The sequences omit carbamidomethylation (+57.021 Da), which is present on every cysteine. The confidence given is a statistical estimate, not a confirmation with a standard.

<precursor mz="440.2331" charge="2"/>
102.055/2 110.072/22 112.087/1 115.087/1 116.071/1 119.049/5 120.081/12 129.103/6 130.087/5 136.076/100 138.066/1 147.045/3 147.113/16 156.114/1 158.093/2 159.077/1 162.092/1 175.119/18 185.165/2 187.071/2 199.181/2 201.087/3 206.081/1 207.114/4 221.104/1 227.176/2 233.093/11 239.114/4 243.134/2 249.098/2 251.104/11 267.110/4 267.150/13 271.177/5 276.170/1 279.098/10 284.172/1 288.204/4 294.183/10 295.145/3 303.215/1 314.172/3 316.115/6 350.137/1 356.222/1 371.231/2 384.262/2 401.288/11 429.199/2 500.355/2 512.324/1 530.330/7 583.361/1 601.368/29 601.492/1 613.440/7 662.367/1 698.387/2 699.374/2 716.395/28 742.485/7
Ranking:
- YDAELIR (very high, 99%)
Molecular formula: C39H62N10O13 | Calculated monoisotopic mass: 878.4498 Da | Error: +2.1 ppm | Intensity explained: 64% | Cleavages seen: 6 of 6 | Residues whose order the peaks leave open: none
Peak labels: y1 (175.119), y2 (288.204), y3 (401.288), y4 (530.330), y5 (601.368), y6 (716.395), b2 (279.098), b3 (350.137), y1-NH3 (158.093), y2-NH3 (271.177), y3-NH3 (384.262), y4-H2O (512.324), y5-H2O (583.361), y6-H2O (698.387), y6-NH3 (699.374), a2 (251.104), int. DA-CO (159.077), int. DA (187.071), int. LI-CO (199.181), int. AE (201.087), int. LI (227.176), int. EL (243.134), int. AEL (314.172), int. DAE (316.115), int. ELI (356.222), int. DAEL (429.199), immonium E (102.055), immonium R-NH3 (112.087), immonium Y (136.076)

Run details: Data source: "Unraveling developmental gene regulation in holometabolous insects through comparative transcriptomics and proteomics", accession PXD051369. Source organism: Bombyx mori. Experimental condition: material: whole animal; time: pupa, day 3 post-pupation; stage: pupa. For digestion, trypsin was used. The measurements used Orbitrap Exploris 480 as the mass spectrometer and HCD for fragmentation.